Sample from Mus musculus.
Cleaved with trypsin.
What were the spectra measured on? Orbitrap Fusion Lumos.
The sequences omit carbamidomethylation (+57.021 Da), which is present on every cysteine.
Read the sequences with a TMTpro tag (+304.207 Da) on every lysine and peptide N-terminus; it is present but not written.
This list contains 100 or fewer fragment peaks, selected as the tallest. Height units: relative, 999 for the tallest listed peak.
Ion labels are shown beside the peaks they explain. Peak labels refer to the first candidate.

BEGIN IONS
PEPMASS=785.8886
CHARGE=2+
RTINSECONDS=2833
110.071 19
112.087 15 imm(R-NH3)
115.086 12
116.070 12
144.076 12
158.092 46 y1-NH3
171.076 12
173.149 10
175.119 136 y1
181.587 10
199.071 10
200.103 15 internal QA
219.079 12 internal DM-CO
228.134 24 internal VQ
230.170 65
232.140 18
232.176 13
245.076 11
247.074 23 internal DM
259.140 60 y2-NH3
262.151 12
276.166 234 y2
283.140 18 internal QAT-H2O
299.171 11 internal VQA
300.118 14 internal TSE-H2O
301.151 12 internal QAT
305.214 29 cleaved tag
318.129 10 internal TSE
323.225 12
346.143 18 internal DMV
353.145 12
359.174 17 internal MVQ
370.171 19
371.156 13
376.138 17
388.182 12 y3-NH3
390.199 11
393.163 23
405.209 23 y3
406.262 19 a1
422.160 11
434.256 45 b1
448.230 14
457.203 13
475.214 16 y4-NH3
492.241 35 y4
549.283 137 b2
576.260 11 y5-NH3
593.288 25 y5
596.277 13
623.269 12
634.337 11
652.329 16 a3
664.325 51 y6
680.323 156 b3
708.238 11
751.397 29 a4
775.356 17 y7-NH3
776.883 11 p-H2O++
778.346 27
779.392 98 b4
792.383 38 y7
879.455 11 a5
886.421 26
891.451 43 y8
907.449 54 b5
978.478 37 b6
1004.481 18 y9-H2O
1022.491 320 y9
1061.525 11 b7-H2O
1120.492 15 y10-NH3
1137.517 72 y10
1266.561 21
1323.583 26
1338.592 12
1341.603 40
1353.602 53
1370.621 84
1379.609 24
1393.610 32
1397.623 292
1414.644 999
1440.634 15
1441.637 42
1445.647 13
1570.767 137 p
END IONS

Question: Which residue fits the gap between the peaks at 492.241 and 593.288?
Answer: Measured gap 101.047 versus residue mass 101.048: a match to threonine (T).

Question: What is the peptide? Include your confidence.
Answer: EDMVQATSETR, 0.99